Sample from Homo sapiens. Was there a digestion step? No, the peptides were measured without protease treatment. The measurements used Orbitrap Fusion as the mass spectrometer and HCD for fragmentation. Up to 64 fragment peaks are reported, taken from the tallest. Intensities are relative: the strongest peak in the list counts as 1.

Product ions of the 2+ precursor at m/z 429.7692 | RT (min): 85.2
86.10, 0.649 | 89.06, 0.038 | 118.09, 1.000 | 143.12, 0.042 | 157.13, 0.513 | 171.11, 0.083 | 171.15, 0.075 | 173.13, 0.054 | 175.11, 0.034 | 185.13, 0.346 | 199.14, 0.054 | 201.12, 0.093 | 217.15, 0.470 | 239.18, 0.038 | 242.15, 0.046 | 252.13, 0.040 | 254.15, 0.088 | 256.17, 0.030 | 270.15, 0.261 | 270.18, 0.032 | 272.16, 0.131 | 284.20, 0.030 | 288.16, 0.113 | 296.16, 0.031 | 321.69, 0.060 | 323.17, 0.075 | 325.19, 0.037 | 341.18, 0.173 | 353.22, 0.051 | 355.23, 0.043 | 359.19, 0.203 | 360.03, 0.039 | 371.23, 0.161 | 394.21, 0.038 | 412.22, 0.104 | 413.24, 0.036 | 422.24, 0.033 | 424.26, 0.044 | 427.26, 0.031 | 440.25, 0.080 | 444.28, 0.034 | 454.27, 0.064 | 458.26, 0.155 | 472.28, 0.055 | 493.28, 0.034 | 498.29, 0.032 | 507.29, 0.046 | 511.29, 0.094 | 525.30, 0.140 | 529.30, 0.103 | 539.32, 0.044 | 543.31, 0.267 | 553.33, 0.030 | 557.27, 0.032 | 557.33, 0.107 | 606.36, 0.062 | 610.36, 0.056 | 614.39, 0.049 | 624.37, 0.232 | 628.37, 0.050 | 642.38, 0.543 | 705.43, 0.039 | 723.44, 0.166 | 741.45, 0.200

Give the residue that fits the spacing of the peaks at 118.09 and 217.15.
Observed difference: 99.06. Matching residue: valine (V). Residue mass: 99.07.

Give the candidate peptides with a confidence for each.
ALSSLAVVV
Certainty: 0.99

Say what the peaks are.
{"86.10": "Imm-L/I", "118.09": "y1", "143.12": "internal-AV-CO", "157.13": "a2", "171.11": "internal-AV", "173.13": "internal-LS-CO", "185.13": "b2", "199.14": "y2-H2O", "201.12": "internal-LS", "217.15": "y2", "254.15": "b3-H2O", "270.15": "internal-LSS-H2O", "270.18": "internal-AVV", "272.16": "b3", "284.20": "internal-LAV", "288.16": "internal-LSS", "341.18": "b4-H2O", "359.19": "b4", "371.23": "internal-SLAV", "444.28": "a5", "454.27": "b5-H2O", "472.28": "b5", "525.30": "b6-H2O", "543.31": "b6", "614.39": "a7", "624.37": "b7-H2O", "642.38": "b7", "723.44": "b8-H2O", "741.45": "b8"}

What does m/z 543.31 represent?
You are looking at b6 at m/z 543.31, which corresponds to the first 6 residues (ALSSLA), charge 1+.